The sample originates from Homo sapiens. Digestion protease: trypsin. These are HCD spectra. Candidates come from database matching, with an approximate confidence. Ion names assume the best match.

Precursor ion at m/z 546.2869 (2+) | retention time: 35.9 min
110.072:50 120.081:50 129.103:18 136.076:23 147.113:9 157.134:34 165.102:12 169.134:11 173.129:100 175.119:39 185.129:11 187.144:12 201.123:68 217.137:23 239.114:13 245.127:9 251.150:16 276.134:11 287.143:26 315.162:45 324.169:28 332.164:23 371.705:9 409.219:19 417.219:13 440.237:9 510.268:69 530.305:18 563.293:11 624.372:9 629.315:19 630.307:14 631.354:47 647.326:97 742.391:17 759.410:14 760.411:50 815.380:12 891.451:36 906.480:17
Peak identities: 175.119 [y1 +R], 409.219 [y3 +FS], 510.268 [y4 +T], 647.326 [y5 +H], 324.169 [y5^2], 760.411 [y6 +I], 891.451 [y7 +M], 201.123 [b2 +SL], 332.164 [b3 +M], 245.127 [y2-NH3], 629.315 [y5-H2O], 315.162 [y5-H2O^2], 371.705 [y6-H2O^2], 173.129 [a2], 239.114 [int. HT], 251.150 [int. IH], 110.072 [H immonium], 120.081 [F immonium]
Candidate: SLMIHTFSR
Reliability: almost certain
Other contenders: none close
Calculated monoisotopic mass: 1090.5593 Da
Bond coverage: 6 of 8
Protein match: DEP domain-containing protein 1A (DEPDC1, Q5TB30)
Protein positions: 644-652
Protein's organism: Homo sapiens
Stretches of unproven order: S1-L2, F7-S8